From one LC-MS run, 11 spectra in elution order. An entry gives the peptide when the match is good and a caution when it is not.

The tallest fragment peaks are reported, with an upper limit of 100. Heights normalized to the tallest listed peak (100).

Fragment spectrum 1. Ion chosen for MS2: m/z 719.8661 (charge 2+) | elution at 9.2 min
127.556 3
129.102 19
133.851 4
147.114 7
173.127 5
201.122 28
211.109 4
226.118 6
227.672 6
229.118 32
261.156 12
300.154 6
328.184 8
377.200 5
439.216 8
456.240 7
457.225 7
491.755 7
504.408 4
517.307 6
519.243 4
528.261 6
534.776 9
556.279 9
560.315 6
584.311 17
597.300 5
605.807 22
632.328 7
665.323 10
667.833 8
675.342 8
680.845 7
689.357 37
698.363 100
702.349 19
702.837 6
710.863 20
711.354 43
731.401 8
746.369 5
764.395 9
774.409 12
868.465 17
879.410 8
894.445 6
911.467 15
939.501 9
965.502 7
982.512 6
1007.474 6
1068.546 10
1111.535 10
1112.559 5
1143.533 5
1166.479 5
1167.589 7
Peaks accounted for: 147.114 is y1, 261.156 is y2, 560.315 is y4, 675.342 is y5, 774.409 is y6, 911.467 is y7, 456.240 is y7^2, 982.512 is y8, 491.755 is y8^2, 1111.535 is y9, 556.279 is y9^2, 605.807 is y10^2, 229.118 is b2, 328.184 is b3, 457.225 is b4, 528.261 is b5, 665.323 is b6, 764.395 is b7, 879.410 is b8, 1007.474 is b9, 129.102 is y1-18, 894.445 is y7-17, 597.300 is y10-17^2, 211.109 is b2-18, 439.216 is b4-18, 746.369 is b7-18, 201.122 is a2, 710.863 is parent-18^2, 711.354 is parent-17^2, 300.154 is int VEA
Call: EVVEAHVDQK[+43.0058]NK (0.90)
Calculated mass: 1437.7212 Da
Share of listed intensity explained: 52%
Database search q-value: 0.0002

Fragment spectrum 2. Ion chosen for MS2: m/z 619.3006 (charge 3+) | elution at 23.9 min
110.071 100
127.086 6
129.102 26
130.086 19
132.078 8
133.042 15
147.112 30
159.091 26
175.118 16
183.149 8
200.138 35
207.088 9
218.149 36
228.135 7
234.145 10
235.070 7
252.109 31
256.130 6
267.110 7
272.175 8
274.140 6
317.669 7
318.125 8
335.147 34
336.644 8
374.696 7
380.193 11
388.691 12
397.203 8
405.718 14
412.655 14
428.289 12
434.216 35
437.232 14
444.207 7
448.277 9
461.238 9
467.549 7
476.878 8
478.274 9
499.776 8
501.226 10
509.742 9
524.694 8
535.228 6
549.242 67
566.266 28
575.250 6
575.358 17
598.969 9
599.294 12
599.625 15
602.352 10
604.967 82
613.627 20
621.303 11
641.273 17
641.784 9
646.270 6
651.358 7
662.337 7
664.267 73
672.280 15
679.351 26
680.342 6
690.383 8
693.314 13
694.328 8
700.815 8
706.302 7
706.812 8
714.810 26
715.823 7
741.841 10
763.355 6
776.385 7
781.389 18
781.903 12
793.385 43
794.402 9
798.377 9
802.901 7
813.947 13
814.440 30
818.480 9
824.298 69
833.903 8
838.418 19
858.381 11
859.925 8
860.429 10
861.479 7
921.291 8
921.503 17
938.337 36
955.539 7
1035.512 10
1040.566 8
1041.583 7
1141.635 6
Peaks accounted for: 147.112 is y1, 218.149 is y2, 428.289 is y4, 575.358 is y5, 690.383 is y6, 861.479 is y7, 499.776 is y8^2, 802.901 is y13^2, 859.925 is y14^2, 252.109 is b2, 535.228 is b5, 672.280 is b6, 336.644 is b6^2, 641.273 is b10^2, 714.810 is b11^2, 129.102 is y1-18, 130.086 is y1-17, 200.138 is y2-18, 794.402 is y13-17^2, 575.250 is b9-17^2, 706.302 is b11-17^2, 613.627 is parent-17^3, 110.071 is imm(H), 159.091 is imm(W), 860.429 is y14^2 13C
Call: HNGPEHWHK[+43.0058]DFPIAK (0.80); or another sequence or form (0.20)

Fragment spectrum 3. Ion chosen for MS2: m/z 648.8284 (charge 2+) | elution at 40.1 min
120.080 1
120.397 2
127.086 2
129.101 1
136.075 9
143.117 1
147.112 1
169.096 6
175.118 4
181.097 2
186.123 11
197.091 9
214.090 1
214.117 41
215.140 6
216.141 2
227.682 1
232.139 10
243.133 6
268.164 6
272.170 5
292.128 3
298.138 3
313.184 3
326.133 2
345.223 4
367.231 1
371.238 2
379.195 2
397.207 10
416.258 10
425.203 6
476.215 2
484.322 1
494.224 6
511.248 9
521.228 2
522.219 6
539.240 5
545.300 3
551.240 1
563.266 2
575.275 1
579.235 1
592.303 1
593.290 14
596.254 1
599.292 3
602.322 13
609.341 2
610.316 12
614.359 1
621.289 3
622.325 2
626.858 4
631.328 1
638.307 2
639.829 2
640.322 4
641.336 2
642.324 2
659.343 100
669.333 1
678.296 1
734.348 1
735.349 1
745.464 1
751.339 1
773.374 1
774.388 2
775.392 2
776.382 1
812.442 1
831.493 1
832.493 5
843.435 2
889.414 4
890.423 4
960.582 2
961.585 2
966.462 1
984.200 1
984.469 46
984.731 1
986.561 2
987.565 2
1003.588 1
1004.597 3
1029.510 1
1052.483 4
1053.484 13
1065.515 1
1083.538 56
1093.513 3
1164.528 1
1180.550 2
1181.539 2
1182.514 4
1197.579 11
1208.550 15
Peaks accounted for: 175.118 is y1, 232.139 is y2, 345.223 is y3, 416.258 is y4, 545.300 is y5, 602.322 is y6, 659.343 is y7, 984.469 is y10, 1083.538 is y11, 1197.579 is y12, 599.292 is y12^2, 214.117 is b2, 313.184 is b3, 539.240 is b5, 638.307 is b6, 1065.515 is b11, 641.336 is y7-18, 966.462 is y10-18, 1180.550 is y12-17, 197.091 is b2-17, 521.228 is b5-18, 522.219 is b5-17, 621.289 is b6-17, 734.348 is b8-18, 186.123 is a2, 511.248 is a5, 610.316 is a6, 326.133 is int VD[-18.0106]E, 425.203 is int VD[-18.0106]EV
Call: VNVD[-18.0106]EVGGEALGR (0.55); or VNVDE[-18.0106]VGGEALGR (0.35)
The site of the modification is ambiguous.

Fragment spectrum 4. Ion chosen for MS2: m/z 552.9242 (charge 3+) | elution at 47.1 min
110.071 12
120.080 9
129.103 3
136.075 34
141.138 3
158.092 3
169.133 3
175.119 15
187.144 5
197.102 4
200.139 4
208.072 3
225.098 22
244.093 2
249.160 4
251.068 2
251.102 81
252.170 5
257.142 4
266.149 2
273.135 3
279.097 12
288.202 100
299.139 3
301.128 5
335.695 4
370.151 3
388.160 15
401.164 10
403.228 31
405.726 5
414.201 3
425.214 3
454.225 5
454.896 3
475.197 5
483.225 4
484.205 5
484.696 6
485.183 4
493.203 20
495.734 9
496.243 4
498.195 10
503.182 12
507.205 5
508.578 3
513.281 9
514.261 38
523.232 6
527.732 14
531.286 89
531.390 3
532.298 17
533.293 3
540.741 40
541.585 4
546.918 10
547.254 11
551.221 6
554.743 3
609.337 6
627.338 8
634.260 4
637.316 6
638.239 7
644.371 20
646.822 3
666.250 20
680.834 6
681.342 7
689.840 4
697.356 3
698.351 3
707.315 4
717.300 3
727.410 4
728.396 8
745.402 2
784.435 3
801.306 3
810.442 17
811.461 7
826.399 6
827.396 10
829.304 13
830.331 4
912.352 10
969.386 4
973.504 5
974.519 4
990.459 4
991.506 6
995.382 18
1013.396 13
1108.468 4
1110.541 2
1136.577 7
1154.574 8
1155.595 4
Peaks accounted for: 175.119 is y1, 288.202 is y2, 403.228 is y3, 531.286 is y4, 266.149 is y4^2, 644.371 is y5, 727.410 is y6, 991.506 is y8, 1154.574 is y9, 689.840 is y11^2, 279.097 is b2, 503.182 is b4, 666.250 is b5, 829.304 is b6, 1013.396 is b8, 507.205 is b8^2, 158.092 is y1-17, 513.281 is y4-18, 514.261 is y4-17, 257.142 is y4-18^2, 627.338 is y5-17, 810.442 is y7-18, 405.726 is y7-18^2, 973.504 is y8-18, 1136.577 is y9-18, 637.316 is y10-18^2, 680.834 is y11-18^2, 485.183 is b4-18, 912.352 is b7-18, 995.382 is b8-18, 498.195 is b8-18^2, 1108.468 is b9-18, 554.743 is b9-18^2, 251.102 is a2, 546.918 is parent-18^3, 547.254 is parent-17^3, 197.102 is int SH-28, 225.098 is int SH, 244.093 is int QD, 273.135 is int HY-28, 301.128 is int HY, 370.151 is int YSH-18, 388.160 is int YSH, 551.221 is int YSHY, 110.071 is imm(H), 136.075 is imm(Y), 681.342 is y11-18^2 13C
Call: DYSHYYTT[-18.0106]IQDLR (0.50); or DYSHYYT[-18.0106]TIQDLR (0.40)
The site of the modification is ambiguous.

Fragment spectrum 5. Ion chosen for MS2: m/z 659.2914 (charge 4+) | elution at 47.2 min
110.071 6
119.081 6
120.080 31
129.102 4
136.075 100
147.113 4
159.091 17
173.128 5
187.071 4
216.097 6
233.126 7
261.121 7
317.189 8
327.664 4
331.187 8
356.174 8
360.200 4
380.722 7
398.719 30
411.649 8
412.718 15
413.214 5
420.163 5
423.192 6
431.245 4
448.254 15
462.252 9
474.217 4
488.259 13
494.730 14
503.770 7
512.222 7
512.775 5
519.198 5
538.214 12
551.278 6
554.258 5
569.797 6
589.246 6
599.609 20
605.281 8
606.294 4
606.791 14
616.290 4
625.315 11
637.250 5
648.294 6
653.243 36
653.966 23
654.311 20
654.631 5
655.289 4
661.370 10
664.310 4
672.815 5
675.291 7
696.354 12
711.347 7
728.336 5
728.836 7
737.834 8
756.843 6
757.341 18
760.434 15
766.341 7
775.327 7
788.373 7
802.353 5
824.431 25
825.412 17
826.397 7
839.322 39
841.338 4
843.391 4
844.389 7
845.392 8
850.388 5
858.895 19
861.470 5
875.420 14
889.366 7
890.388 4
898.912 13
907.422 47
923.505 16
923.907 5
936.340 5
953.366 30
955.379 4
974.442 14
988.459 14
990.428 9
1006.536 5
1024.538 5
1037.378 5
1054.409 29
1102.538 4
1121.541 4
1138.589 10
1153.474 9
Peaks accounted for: 360.200 is y3, 488.259 is y4, 625.315 is y5, 696.354 is y6, 825.412 is y7, 988.459 is y8, 494.730 is y8^2, 551.278 is y9^2, 606.791 is y10^2, 664.310 is y11^2, 728.836 is y12^2, 757.341 is y13^2, 554.258 is y14^3, 923.907 is y16^2, 653.966 is y17^3, 512.222 is b4, 675.291 is b5, 788.373 is b6, 845.392 is b7, 974.442 is b8, 655.289 is y11-18^2, 110.071 is imm(H), 120.080 is imm(F), 136.075 is imm(Y)
Call: TC[+57.0215]LHYLGEFGEDQ[-17.0265]IYEAHQQGR (0.75); or another sequence or form (0.25)

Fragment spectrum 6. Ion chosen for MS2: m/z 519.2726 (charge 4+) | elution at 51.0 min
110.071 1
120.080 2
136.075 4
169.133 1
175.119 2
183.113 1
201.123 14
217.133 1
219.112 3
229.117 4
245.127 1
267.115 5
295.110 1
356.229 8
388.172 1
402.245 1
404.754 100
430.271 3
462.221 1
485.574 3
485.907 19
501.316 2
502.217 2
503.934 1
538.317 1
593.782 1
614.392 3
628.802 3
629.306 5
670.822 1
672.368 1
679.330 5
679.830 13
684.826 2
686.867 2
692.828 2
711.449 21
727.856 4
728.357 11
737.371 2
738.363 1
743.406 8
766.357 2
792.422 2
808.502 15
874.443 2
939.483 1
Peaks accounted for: 175.119 is y1, 430.271 is y4, 686.867 is y12^2, 503.934 is y13^3, 692.828 is b12^2, 462.221 is b12^3, 766.357 is b13^2, 110.071 is imm(H), 120.080 is imm(F)
Call: AGHWIHADRPQDFIAAIR (0.70); or another sequence or form (0.30)

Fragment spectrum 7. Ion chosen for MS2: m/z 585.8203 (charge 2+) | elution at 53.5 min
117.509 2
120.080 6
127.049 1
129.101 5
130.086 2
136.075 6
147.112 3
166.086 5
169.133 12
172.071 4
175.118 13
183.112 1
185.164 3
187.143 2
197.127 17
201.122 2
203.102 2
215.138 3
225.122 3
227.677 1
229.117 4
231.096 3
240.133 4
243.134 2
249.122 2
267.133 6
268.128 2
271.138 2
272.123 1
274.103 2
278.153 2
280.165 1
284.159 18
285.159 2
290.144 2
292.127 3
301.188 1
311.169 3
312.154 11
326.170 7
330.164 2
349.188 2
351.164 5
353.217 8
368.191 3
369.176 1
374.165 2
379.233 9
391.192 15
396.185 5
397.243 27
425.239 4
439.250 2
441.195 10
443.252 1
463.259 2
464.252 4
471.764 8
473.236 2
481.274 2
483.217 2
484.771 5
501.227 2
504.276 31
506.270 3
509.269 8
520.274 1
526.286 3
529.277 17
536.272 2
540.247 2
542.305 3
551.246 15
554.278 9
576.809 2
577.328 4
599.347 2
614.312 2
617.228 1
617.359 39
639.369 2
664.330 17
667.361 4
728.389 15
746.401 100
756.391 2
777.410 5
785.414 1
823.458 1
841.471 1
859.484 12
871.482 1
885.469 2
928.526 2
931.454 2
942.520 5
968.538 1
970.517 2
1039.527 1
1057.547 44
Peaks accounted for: 175.118 is y1, 290.144 is y2, 391.192 is y3, 504.276 is y4, 617.359 is y5, 746.401 is y6, 859.484 is y7, 942.520 is y8, 471.764 is y8^2, 1057.547 is y9, 529.277 is y9^2, 229.117 is b2, 312.154 is b3, 425.239 is b4, 554.278 is b5, 667.361 is b6, 374.165 is y3-17, 599.347 is y5-18, 728.389 is y6-18, 841.471 is y7-18, 1039.527 is y9-18, 520.274 is y9-18^2, 536.272 is b5-18, 201.122 is a2, 284.159 is a3, 397.243 is a4, 526.286 is a5, 639.369 is a6, 576.809 is parent-18^2, 169.133 is int T[-18.0106]I-28, 187.143 is int IT-28, 197.127 is int T[-18.0106]I, 215.138 is int IT, 225.122 is int IE-18, 243.134 is int IE, 326.170 is int T[-18.0106]IE, 330.164 is int ITD, 439.250 is int T[-18.0106]IEI, 441.195 is int DT[-18.0106]IE
Call: IDT[-18.0106]IEIITDR (0.80); or IDTIE[-18.0106]IITDR (0.05); or another sequence or form (0.15)
The site of the modification is ambiguous.

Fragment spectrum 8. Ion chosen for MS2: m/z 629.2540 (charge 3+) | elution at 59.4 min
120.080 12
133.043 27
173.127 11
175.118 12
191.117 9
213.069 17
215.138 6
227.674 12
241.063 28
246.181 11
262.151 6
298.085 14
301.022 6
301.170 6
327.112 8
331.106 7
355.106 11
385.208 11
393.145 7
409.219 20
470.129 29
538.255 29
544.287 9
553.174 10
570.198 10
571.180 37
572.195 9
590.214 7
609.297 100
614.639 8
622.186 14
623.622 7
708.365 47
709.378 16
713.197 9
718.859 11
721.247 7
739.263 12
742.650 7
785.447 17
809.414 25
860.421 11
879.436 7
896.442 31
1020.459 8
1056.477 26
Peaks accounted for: 175.118 is y1, 262.151 is y2, 409.219 is y3, 538.255 is y4, 609.297 is y5, 708.365 is y6, 809.414 is y7, 896.442 is y8, 1056.477 is y9, 241.063 is b2, 298.085 is b3, 355.106 is b4, 470.129 is b5, 571.180 is b6, 553.174 is b6-18, 713.197 is b7-18, 213.069 is a2, 327.112 is a4, 120.080 is imm(F), 133.043 is imm(C(cam))
Call: C[+39.9949]PGGDTC[+57.0215]VC[+57.0215]STVAEFSR (0.75); or another sequence or form (0.25)

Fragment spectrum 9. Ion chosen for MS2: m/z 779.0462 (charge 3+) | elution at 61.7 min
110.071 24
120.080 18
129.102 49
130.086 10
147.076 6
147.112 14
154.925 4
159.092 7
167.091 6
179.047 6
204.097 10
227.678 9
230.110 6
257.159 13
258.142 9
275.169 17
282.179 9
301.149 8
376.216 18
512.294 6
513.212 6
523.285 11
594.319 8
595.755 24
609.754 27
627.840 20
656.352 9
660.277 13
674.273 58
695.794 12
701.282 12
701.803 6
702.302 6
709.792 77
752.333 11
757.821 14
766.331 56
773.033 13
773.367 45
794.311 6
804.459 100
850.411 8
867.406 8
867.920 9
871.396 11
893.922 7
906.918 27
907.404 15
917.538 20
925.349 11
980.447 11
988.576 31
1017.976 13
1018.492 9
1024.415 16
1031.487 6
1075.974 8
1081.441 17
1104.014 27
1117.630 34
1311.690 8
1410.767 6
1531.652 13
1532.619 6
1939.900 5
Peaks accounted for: 147.112 is y1, 275.169 is y2, 376.216 is y3, 523.285 is y4, 594.319 is y5, 804.459 is y7, 917.538 is y8, 988.576 is y9, 1117.630 is y10, 627.840 is y11^2, 1311.690 is y12, 656.352 is y12^2, 1410.767 is y13, 893.922 is y16^2, 1017.976 is y18^2, 1104.014 is y20^2, 301.149 is b3, 925.349 is b8, 1024.415 is b9, 1081.441 is b10, 609.754 is b11^2, 674.273 is b12^2, 709.792 is b13^2, 1531.652 is b14, 766.331 is b14^2, 871.396 is b16^2, 906.918 is b17^2, 980.447 is b18^2, 129.102 is y1-18, 130.086 is y1-17, 257.159 is y2-18, 258.142 is y2-17, 850.411 is y15-18^2, 701.282 is b13-17^2, 757.821 is b14-17^2, 773.033 is parent-18^3, 773.367 is parent-17^3, 230.110 is int TQ, 282.179 is int ALP, 110.071 is imm(H), 120.080 is imm(F)
Call: KGDTFS[-18.0106]C[+57.0215]M[+15.9949]VGHEALPLAFTQK (0.75); or KGDT[-18.0106]FSC[+57.0215]M[+15.9949]VGHEALPLAFTQK (0.15)
The site of the modification is ambiguous.

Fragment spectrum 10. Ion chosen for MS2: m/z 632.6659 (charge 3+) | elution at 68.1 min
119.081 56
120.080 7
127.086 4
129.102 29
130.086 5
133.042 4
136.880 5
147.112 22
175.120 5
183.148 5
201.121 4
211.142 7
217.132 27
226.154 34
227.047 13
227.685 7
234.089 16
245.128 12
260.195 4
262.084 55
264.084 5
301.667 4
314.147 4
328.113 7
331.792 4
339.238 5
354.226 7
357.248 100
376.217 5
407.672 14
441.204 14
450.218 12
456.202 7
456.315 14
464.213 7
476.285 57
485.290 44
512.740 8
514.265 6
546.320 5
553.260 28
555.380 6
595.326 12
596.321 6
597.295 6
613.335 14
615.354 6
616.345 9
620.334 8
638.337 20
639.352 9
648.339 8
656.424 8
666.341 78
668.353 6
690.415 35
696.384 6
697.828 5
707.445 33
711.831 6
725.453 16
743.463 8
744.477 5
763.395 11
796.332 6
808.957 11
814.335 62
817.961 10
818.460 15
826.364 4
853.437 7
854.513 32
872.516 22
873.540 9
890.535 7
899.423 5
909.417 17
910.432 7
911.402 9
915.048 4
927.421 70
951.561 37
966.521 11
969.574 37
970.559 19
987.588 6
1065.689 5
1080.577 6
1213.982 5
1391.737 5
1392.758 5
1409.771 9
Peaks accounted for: 147.112 is y1, 260.195 is y2, 357.248 is y3, 456.315 is y4, 555.380 is y5, 656.424 is y6, 725.453 is y7, 872.516 is y8, 969.574 is y9, 485.290 is y9^2, 1409.771 is y13, 817.961 is y15^2, 262.084 is b2, 814.335 is b7, 407.672 is b7^2, 927.421 is b8, 464.213 is b8^2, 512.740 is b9^2, 129.102 is y1-18, 130.086 is y1-17, 339.238 is y3-18, 707.445 is y7-18, 354.226 is y7-18^2, 854.513 is y8-18, 951.561 is y9-18, 476.285 is y9-18^2, 648.339 is y12-17^2, 1391.737 is y13-18, 696.384 is y13-18^2, 808.957 is y15-18^2, 796.332 is b7-18, 909.417 is b8-18, 711.831 is b13-18^2, 234.089 is a2, 899.423 is a8, 183.148 is int LP-28, 201.121 is int TV, 211.142 is int LP, 217.132 is int PF-28, 226.154 is int PK, 245.128 is int PF, 314.147 is int PFS[-18.0106], 328.113 is int PDD, 514.265 is int PFS[-18.0106]TV, 553.260 is int PKPDD, 613.335 is int PFS[-18.0106]TVV, 666.341 is int PKPDDL, 120.080 is imm(F), 133.042 is imm(C(cam)), 818.460 is y15^2 13C
Call: TC[+57.0215]PKPDDLPFS[-18.0106]TVVPLK (0.70); or TC[+57.0215]PKPDDLPFST[-18.0106]VVPLK (0.15)
The site of the modification is ambiguous.

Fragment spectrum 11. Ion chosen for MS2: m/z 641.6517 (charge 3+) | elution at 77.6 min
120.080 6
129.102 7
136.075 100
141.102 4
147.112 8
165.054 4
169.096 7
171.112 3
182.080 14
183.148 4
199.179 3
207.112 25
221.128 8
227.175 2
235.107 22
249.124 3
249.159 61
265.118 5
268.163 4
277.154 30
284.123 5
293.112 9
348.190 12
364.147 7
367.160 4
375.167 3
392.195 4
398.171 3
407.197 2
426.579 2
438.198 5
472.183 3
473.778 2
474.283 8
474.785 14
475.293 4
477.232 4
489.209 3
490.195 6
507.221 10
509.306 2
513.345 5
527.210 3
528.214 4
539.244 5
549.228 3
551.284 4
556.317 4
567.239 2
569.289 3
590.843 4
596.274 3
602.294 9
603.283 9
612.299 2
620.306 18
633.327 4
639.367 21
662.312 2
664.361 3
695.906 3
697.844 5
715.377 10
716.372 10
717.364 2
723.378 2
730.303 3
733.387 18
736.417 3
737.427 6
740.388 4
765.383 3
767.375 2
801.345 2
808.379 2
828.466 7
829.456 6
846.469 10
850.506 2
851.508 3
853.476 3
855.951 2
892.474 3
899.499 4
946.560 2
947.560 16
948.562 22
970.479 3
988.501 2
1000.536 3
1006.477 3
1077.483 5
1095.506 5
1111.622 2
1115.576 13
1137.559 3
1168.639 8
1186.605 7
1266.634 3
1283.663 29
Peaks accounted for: none
Call: no reliable match

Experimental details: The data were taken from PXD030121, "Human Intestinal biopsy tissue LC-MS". The sample originates from Homo sapiens. Conditions of this sample: material: colon biopsy tissue; clinical group: severe ulcerative colitis; treatment: none (no infliximab history). The digestion used trypsin. The spectra come from Orbitrap Exploris 480, and fragmentation was by HCD.